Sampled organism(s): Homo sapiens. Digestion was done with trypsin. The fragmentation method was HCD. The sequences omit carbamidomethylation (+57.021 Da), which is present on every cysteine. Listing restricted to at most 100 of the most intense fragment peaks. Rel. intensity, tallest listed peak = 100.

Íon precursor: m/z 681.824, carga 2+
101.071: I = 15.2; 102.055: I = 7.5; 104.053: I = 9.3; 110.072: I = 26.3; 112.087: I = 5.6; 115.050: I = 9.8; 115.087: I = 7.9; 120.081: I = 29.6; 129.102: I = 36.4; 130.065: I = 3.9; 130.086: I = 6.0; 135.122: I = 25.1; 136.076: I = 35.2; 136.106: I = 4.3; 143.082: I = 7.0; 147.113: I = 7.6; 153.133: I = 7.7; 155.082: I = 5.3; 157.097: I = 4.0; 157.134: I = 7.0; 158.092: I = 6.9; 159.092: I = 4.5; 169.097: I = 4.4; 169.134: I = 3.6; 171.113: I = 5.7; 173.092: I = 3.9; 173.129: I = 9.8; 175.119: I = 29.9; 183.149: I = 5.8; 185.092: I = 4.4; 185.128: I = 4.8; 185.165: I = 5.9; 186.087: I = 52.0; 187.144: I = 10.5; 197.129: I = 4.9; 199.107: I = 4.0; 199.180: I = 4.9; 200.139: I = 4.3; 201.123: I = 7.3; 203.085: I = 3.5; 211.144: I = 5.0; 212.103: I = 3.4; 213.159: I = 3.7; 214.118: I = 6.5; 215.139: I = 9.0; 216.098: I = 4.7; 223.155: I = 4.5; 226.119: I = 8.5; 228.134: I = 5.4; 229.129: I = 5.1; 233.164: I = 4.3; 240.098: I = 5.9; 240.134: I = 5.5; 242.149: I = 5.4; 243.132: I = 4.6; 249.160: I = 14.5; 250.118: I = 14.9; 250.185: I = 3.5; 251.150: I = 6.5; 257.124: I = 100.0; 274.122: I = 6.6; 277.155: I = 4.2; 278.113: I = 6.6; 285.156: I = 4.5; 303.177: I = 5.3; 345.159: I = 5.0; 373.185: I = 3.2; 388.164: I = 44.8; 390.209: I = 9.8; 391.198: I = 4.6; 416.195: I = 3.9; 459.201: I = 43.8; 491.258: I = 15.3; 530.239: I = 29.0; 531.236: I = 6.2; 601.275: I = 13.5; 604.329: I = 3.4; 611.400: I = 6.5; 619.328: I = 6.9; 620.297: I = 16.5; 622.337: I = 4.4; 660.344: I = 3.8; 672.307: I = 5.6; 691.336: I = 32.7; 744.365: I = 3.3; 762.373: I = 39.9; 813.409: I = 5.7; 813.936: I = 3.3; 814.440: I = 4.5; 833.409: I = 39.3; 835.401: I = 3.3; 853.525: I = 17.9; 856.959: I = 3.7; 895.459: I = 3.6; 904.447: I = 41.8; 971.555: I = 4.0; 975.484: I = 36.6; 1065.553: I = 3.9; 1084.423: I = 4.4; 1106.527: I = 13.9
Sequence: [+43.0058]-AAAMAAAAAETSQR (prob. 99%)
Mods: carbamylation on the N-terminus
Elemental formula: C53H91N19O21S
Matched intensity: 58%
Organism: Homo sapiens
Neutral mass: 1361.633 Da
Order not shown by the fragments: none
Fragment annotation: 101.071 is immonium Q, 102.055 is immonium E, 104.053 is immonium M, 112.087 is immonium R-NH3, 115.050 is b(1), 115.087 is int AA-CO, 143.082 is int AA, 158.092 is a(2), 175.119 is y(1), 186.087 is b(2), 203.085 is int AM, 214.118 is int AAA, 216.098 is int SQ, 229.129 is a(3), 257.124 is b(3), 274.122 is int AAM, 285.156 is int AAAA, 303.177 is y(2), 345.159 is int AAMA, 373.185 is y(3)-NH3, 388.164 is b(4), 390.209 is y(3), 459.201 is b(5), 491.258 is y(4), 530.239 is b(6), 601.275 is b(7), 620.297 is y(5), 672.307 is b(8), 691.336 is y(6), 744.365 is y(7)-H2O, 762.373 is y(7), 833.409 is y(8), 904.447 is y(9), 975.484 is y(10), 1106.527 is y(11)